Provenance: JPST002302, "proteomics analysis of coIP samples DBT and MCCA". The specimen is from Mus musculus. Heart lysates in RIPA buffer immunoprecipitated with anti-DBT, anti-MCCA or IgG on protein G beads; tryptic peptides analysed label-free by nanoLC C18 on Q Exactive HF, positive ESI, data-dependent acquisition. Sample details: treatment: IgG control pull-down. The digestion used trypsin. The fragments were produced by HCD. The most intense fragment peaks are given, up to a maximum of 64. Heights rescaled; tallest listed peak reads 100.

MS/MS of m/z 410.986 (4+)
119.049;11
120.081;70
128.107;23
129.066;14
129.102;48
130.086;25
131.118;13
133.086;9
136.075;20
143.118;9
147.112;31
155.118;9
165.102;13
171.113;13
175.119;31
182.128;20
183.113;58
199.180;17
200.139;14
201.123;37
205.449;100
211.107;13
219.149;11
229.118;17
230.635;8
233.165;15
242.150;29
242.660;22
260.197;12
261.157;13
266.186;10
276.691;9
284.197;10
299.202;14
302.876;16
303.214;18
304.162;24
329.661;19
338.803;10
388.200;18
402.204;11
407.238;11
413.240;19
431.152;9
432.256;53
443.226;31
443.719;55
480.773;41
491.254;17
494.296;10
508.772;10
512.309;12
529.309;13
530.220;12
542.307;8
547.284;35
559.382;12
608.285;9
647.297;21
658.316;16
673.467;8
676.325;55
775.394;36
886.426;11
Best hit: LK[Acetyl]EVLLQVEDERK - weak; else [Acetyl]-LKEVLLQVEDERK - weak
Too few site-determining ions to place the modification firmly.
Protein: Myosin-11 (Myh11, O08638)
Species: Mus musculus
Ions assigned, assuming the first: y1-H2O at 129.102; y1-NH3 at 130.086; Imm-K(ac) at 143.118; y1 at 147.112; b2-H2O at 266.186; b2 at 284.197; y2 at 303.214; y5-H2O++ at 329.661; y6++ at 388.200; b3 at 413.240; y3 at 432.256; y7-H2O++ at 443.226; y7-NH3++ at 443.719; b4-H2O at 494.296; y8++ at 508.772; b4 at 512.309; int. EDER at 530.220; y4 at 547.284; y5-H2O at 658.316; y5 at 676.325; y6 at 775.394; y7-NH3 at 886.426